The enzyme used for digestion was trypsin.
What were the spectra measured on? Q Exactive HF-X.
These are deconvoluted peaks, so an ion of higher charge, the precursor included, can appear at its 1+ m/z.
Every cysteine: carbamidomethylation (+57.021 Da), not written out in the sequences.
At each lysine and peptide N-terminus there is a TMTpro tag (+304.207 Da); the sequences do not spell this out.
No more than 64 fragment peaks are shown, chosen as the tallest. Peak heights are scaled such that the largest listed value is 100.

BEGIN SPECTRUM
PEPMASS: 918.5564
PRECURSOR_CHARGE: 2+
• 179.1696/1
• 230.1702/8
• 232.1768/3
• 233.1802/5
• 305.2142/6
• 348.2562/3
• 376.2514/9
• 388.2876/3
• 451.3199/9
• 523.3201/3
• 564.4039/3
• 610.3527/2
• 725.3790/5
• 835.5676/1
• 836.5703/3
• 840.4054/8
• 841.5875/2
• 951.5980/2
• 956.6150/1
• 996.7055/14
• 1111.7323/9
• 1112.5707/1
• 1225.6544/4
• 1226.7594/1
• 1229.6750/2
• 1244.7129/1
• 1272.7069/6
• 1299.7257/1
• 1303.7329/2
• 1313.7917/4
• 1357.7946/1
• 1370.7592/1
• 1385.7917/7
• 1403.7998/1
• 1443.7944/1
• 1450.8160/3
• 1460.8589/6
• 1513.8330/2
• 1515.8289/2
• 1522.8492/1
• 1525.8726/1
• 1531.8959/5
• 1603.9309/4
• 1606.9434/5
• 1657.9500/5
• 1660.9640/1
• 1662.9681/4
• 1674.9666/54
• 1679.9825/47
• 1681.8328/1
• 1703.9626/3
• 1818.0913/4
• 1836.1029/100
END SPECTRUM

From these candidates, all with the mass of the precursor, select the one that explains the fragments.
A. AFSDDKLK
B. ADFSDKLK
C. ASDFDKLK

The answer is AFSDDKLK, option A. The counts of b and y ions that match are 14 for A, 10 for B and 10 for C.

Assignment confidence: confident
Matched peaks:
m/z 305.2142: intact tag
m/z 348.2562: a1
m/z 376.2514: b1
m/z 451.3199: y1
m/z 523.3201: b2
m/z 564.4039: y2
m/z 610.3527: b3
m/z 725.3790: b4
m/z 840.4054: b5
m/z 996.7055: y3
m/z 1111.7323: y4
m/z 1226.7594: y5
m/z 1244.7129: a6
m/z 1272.7069: b6
m/z 1313.7917: y6
m/z 1357.7946: a7
m/z 1385.7917: b7
m/z 1460.8589: y7
m/z 1836.1029: p